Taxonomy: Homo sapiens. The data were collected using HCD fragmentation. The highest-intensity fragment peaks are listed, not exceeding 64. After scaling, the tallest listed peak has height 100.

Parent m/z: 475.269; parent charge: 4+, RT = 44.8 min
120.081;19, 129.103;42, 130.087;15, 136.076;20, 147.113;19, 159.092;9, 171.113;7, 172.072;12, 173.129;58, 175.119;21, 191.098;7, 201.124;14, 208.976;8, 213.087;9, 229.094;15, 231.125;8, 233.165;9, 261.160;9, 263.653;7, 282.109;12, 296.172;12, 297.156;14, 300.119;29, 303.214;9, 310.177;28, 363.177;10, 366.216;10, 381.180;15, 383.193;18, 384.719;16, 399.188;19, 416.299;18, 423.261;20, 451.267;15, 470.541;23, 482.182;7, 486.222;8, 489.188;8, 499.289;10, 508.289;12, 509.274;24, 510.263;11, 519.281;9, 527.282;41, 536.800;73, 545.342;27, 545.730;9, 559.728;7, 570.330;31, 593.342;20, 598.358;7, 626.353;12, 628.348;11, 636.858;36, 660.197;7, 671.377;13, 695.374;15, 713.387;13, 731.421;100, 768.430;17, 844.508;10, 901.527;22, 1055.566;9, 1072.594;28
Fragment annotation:
175.119  y1
303.214  y2
416.299  y3
545.342  y4
731.421  y5
366.216  y5^2+
844.508  y6
901.527  y7
451.267  y7^2+
508.289  y8^2+
1072.594  y9
536.800  y9^2+
593.342  y10^2+
636.858  y11^2+
527.282  b5
626.353  b6
713.387  b7
499.289  y8-H2O^2+
1055.566  y9-NH3
628.348  y11-NH3^2+
509.274  b5-H2O
695.374  b7-H2O
598.358  a6
171.113  int. LG
172.072  int. GN
173.129  int. SL-CO
201.124  int. SL
213.087  int. PD
229.094  int. GNG
282.109  int. PDS-H2O
300.119  int. PDS
399.188  int. VPDS
486.222  int. PDSVS
159.092  immonium W
Putative peptide: KVPDSVSLGNGIWELKR
Reliability: 99%
Mods: none; Monoisotopic mass: 1897.0421 Da; Share of listed intensity explained: 63%; Backbone bonds with an ion: 12 of 16; Protein: Cytoplasmic tyrosine-protein kinase BMX (BMX, P51813); Position in protein: 398-414; Protein's organism: Homo sapiens; Measured neutral mass: 1897.047 Da; Order not fixed by the main ion series: K1-S5